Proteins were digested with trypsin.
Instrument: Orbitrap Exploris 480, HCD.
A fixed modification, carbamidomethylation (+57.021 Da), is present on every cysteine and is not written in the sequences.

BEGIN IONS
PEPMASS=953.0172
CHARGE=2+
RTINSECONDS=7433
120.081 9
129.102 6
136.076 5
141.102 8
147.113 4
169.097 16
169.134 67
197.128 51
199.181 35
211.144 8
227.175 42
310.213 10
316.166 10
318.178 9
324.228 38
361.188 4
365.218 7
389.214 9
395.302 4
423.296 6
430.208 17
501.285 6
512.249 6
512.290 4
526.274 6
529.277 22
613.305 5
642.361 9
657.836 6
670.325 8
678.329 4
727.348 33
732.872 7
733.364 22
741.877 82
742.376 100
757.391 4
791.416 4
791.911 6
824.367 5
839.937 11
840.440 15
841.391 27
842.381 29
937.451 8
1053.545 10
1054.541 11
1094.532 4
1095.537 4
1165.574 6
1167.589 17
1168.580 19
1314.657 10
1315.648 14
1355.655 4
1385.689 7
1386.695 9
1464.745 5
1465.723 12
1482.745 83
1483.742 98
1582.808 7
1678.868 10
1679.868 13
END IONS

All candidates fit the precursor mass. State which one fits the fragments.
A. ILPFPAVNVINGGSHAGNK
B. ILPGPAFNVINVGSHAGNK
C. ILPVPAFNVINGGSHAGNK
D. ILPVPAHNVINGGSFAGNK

Candidate C: ILPVPAFNVINGGSHAGNK. The counts of b and y ions that match are 15 for A, 11 for B, 21 for C and 14 for D.

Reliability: almost certain
Ions assigned:
mz,ion
120.08,Imm-F
129.10,y1-H2O
141.10,internal PA-CO
147.11,y1
169.10,internal PA
169.13,internal PV-CO
197.13,internal PV
199.18,a2
211.14,internal LP
227.18,b2
310.21,internal LPV
316.17,internal PAF
318.18,y3
324.23,b3
361.19,internal FNV
365.22,internal PVPA
389.21,y4
395.30,a4
423.30,b4
430.21,internal PAFN
512.29,internal PVPAF
526.27,y5
529.28,internal PAFNV
613.31,y6
642.36,internal PAFNVI
657.84,y13++
670.33,y7
727.35,y8
732.87,y15-H2O++
733.36,y15-NH3++
741.88,y15++
742.38,y15++ isotope
791.42,y16++
791.91,y16++ isotope
824.37,y9-NH3
839.94,y17++
840.44,y17++ isotope
841.39,y9
937.45,y10-NH3
1053.55,y11
1054.54,y11 isotope
1167.59,y12
1314.66,y13
1385.69,y14
1386.70,y14 isotope
1464.75,y15-H2O
1465.72,y15-NH3
1482.75,y15
1483.74,y15 isotope
1678.87,y17
1679.87,y17 isotope